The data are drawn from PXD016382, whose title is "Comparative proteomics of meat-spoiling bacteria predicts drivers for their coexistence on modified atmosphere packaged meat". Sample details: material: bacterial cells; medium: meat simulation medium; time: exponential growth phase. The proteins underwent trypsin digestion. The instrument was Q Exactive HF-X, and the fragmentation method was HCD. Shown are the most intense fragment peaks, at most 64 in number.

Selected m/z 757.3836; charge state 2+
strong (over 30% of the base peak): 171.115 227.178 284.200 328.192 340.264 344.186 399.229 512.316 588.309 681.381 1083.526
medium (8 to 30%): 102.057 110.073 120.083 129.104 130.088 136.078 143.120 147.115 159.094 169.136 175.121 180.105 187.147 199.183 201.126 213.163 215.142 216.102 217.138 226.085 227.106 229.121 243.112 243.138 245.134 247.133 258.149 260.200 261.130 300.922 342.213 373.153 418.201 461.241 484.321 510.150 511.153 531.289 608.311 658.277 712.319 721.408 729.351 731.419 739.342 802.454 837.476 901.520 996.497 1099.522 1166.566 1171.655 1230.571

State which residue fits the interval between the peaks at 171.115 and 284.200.
The distance between the peaks is 113.085, which fits the residue mass of leucine or isoleucine (L/I), 113.084.

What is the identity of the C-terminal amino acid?
K (lysine).

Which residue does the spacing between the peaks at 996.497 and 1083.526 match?
The spacing of 87.029 matches serine (S), whose residue mass is 87.032.

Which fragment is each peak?
147.115 -> y1+, 461.241 -> y4+, 608.311 -> y5+, 996.497 -> y9+, 1083.526 -> y10+, 1230.571 -> y11+, 171.115 -> b2+, 284.200 -> b3+, 129.104 -> y1-H2O+, 130.088 -> y1-NH3+, 258.149 -> y2-NH3+, 1166.566 -> y11-CH4SO+, 143.120 -> a2+, 102.057 -> imm(E), 120.083 -> imm(F)

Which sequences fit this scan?
GILM[Oxidation]SGSMIFGEQK, very likely; alternatively GILMSGSM[Oxidation]IFGEQK, long shot
Too few site-determining ions to place the modification firmly.